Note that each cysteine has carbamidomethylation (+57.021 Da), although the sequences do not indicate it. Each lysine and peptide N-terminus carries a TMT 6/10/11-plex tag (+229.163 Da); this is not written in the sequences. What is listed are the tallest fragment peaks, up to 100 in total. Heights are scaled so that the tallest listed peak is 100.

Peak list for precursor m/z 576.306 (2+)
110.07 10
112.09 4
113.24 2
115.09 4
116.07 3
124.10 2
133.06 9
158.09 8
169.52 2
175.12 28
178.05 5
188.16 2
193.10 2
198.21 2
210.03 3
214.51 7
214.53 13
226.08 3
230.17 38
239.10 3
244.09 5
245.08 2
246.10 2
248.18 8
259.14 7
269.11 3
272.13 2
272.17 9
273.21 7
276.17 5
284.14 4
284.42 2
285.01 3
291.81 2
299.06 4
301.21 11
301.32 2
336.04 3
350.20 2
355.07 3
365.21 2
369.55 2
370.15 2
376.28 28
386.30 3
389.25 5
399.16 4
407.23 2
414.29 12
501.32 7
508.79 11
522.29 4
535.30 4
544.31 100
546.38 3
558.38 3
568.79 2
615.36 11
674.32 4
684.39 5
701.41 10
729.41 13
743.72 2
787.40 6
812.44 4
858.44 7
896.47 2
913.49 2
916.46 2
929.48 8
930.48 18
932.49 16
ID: ALSNNM(ox)TR (confident, 99%)
Formula: C43[13C]4H83N14[15N]O16S
Theoretical neutral mass: 1150.5967 Da
Share of listed intensity explained: 53%
Bonds covered: 7 of 7
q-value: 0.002
Precursor neutral mass: 1150.597 Da
Order taken from the database: none
Ion assignments: 175.12 is y1 | 276.17 is y2 | 301.21 is b1 | 414.29 is b2 | 501.32 is b3 | 615.36 is b4 | 729.41 is b5 | 158.09 is y1-NH3 | 259.14 is y2-NH3 | 674.32 is y6-CH4SO | 787.40 is y7-CH4SO | 812.44 is b6-CH4SO | 858.44 is b6-H2O | 913.49 is b7-CH4SO | 273.21 is a1 | 386.30 is a2 | 701.41 is a5 | 544.31 is prec-CH4SO++ | 112.09 is R-NH3 immonium | 230.17 is intact tag

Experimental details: For digestion, trypsin was used.